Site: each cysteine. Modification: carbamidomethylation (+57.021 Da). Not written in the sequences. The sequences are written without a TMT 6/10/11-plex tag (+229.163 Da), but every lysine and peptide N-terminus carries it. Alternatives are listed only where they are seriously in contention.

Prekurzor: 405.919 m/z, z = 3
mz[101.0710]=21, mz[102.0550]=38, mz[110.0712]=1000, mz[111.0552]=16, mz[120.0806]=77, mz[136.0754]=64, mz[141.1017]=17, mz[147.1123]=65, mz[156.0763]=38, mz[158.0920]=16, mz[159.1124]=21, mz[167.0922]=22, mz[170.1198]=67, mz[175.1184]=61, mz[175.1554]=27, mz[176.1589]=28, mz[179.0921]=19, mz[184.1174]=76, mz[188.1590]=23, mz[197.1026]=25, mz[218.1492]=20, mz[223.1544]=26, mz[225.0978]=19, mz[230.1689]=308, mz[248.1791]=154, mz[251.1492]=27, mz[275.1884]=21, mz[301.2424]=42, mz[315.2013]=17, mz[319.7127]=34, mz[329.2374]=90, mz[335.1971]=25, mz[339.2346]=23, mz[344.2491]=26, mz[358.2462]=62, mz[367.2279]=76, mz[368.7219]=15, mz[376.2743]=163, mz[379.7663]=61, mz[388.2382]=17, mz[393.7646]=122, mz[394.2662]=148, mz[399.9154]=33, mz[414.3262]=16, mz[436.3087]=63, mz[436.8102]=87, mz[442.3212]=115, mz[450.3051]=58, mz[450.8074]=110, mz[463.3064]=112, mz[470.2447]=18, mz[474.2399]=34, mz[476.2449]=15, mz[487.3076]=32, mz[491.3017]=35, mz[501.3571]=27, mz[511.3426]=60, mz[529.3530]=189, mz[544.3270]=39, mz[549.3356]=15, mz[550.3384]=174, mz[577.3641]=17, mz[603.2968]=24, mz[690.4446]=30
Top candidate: VLSHSSK
Match probability: 98%
Runners-up: nothing close
Intensity explained: 54% | Backbone bonds with an ion: 6 of 6 | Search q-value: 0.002 | Protein's organism: Homo sapiens | Order not fixed by the main ion series: none
Ion assignments:
| m/z | ion |
|---|---|
| 110.0712 | Imm-H |
| 230.1689 | cleaved tag |
| 529.3530 | b3 |
| 550.3384 | y3 |
| 376.2743 | y1 |
| 442.3212 | b2 |
| 463.3064 | y2 |
| 329.2374 | b1 |
| 511.3426 | b3-H2O |
| 301.2424 | a1 |
| 399.9154 | prec-H2O+++ |
| 501.3571 | a3 |
| 223.1544 | y2-H2O++ |
| 197.1026 | SH-CO internal |
| 335.1971 | y4-H2O++ |
| 225.0978 | SH internal |
| 414.3262 | a2 |

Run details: Source species: Homo sapiens. Digestion of the proteins employed trypsin. MS/MS on Q Exactive, fragmentation by HCD.